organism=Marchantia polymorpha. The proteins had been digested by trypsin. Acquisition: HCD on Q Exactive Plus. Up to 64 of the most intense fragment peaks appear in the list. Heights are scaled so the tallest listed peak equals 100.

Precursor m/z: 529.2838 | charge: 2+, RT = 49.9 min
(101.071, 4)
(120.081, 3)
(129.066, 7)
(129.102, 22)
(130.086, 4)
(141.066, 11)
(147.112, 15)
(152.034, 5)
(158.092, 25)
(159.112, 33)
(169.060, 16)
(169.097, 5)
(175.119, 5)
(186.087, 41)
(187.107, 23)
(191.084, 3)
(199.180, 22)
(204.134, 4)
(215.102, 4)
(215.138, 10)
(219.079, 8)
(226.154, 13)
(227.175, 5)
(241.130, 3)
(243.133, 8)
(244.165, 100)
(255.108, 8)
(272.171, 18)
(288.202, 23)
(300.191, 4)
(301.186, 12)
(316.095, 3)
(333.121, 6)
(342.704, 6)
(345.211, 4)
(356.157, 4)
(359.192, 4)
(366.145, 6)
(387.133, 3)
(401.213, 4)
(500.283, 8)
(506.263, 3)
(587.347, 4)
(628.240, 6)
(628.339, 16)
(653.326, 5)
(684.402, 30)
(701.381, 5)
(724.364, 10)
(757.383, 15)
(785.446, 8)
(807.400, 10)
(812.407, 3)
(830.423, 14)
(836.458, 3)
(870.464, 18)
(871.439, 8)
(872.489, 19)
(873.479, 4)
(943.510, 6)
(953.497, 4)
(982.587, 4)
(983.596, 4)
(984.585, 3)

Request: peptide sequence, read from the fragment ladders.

The precursor has m/z 529.2838 and charge 2+, which gives a neutral mass of 1056.553 Da.

With water plus a proton (19.018) as the starting point, the y ladder from the C-terminus reads:
y1 175.119: +156.101 = R
y2 288.202: +113.083 = L/I
y 587.347: +299.145 = a gap that fits L/I + W (order open)
y 684.402: +97.055 = P
y 785.446: +101.044 = T
y 872.489: +87.043 = S
y 943.510: +71.021 = A
Subtract the last y ion from the whole peptide (MH+): 114.05 = N

The steps fix NASTP[299.145 Da]LR, where a mass stands for residues that they leave open. I and L are not distinguished.

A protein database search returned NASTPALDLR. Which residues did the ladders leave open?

ALD accounts for the 299.145 gap (calc. 299.148).
The peptide's calculated mass is 1056.556 Da.

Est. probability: 99%
Peak assignments: 158.092: a2 | 169.060: b2-NH3 | 175.119: y1 | 186.087: b2 | 255.108: b3-H2O | 288.202: y2 | 342.704: y6^2+ | 356.157: b4-H2O | 587.347: y5 | 684.402: y6 | 785.446: y7 | 872.489: y8 | 943.510: y9
Probably co-isolated: GQM(ox)AFFDPK, 2+, precursor 528.75. Ions: 147.112: y1 | 244.165: y2 | 333.121: b3 | 359.192: y3 | 506.263: y4 | 653.326: y5 | 724.364: y6